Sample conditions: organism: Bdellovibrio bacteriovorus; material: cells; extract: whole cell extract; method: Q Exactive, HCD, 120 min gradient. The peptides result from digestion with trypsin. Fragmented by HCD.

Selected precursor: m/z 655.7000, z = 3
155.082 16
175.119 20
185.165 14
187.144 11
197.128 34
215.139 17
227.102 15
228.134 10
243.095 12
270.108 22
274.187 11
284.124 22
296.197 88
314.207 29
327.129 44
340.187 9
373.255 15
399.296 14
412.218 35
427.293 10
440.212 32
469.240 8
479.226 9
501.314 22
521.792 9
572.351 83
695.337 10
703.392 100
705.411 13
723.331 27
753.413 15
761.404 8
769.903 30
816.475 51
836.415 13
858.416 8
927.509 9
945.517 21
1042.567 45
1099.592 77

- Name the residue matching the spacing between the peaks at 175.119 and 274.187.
  The distance between the peaks is 99.068, which fits the residue mass of valine (V), 99.068.

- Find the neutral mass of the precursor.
  Computed: 1964.078 Da. Method: (m/z − 1.00728) × 3.

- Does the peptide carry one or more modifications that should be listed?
  No.

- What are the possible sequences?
  * LTVIPGDGIGPEIMAQVVR, 99%

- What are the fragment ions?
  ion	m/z
y1	175.119
y2	274.187
y3	373.255
y4	501.314
y5	572.351
y6	703.392
y7	816.475
y8	945.517
y9	1042.567
y9^2+	521.792
y10	1099.592
y15^2+	769.903
b2	215.139
b3	314.207
b4	427.293
b8	753.413
y8-H2O	927.509
b2-H2O	197.128
b3-H2O	296.197
a2	187.144
a4	399.296
internal-PG	155.082
internal-PE	227.102
internal-QV	228.134
internal-PGD	270.108
internal-GPE	284.124
internal-PGDG	327.129
internal-PEI	340.187
internal-PGDGI	440.212

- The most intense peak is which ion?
  Peak m/z 703.392 -> y6: the last 6 residues (MAQVVR), charge 1+.